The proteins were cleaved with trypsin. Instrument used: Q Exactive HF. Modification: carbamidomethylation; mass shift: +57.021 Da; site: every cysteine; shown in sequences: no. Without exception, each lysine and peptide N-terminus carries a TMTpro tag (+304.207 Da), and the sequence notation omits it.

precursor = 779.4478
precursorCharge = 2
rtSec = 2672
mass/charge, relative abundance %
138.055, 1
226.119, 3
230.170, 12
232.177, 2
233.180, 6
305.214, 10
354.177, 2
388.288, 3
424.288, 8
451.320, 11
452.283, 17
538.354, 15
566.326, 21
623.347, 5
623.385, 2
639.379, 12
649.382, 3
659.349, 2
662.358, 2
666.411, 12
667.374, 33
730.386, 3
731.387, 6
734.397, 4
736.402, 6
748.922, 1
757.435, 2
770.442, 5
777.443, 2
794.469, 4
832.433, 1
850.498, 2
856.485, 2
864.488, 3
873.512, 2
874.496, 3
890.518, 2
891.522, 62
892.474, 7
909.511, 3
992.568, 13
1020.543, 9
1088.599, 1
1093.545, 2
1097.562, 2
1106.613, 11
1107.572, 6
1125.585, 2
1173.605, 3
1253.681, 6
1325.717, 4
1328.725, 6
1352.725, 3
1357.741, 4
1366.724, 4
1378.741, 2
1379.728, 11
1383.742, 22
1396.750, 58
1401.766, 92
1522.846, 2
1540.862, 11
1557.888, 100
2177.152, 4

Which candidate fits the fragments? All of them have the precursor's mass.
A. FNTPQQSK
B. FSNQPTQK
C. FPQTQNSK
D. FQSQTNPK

It's A: FNTPQQSK. Totals of matched b and y ions: 12 for A, 4 for B, 6 for C and 6 for D.

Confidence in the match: 0.99
Identified fragments: whole tag at 305.214, internal PQQ at 354.177, a1 at 424.288, y1 at 451.320, b1 at 452.283, y2 at 538.354, b2 at 566.326, a3 at 639.379, y3-NH3 at 649.382, y3 at 666.411, b3 at 667.374, precursor-H2O^2 at 770.442, y4-NH3 at 777.443, y4 at 794.469, y5-H2O at 873.512, y5-NH3 at 874.496, y5 at 891.522, y6 at 992.568, b6 at 1020.543, y7-H2O at 1088.599, y7 at 1106.613, b7 at 1107.572, precursor at 1557.888